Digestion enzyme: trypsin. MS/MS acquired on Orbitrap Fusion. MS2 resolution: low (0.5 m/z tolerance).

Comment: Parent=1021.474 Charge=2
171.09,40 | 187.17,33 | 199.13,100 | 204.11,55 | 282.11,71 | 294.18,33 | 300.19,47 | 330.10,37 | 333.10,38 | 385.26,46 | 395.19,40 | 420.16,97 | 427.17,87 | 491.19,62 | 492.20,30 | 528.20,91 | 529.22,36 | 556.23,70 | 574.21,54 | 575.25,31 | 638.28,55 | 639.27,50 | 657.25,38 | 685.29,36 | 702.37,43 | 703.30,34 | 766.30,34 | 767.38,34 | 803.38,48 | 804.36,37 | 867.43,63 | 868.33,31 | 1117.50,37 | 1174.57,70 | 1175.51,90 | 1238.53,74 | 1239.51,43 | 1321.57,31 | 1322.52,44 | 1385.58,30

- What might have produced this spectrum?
  * TPTLDEFGSNLTQM[+15.9949]ASEGK - 0.99

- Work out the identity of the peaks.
  199.13 -> b(2), 420.16 -> y(4), 528.20 -> b(5), 1175.51 -> b(11), 1238.53 -> y(12), 282.11 -> b(3)-H2O, 867.43 -> y(8), 491.19 -> y(5), 204.11 -> y(2), 638.28 -> y(6), 300.19 -> b(3), 1239.51 -> y(12) isotope, 171.09 -> a(2), 395.19 -> b(4)-H2O, 333.10 -> y(3), 657.25 -> b(6), 529.22 -> b(5) isotope, 766.30 -> y(7), 868.33 -> y(8) isotope, 1385.58 -> y(13)

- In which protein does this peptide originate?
  ATPase AAA-2 (Tery_2437, Q112C2), residues 159 to 177.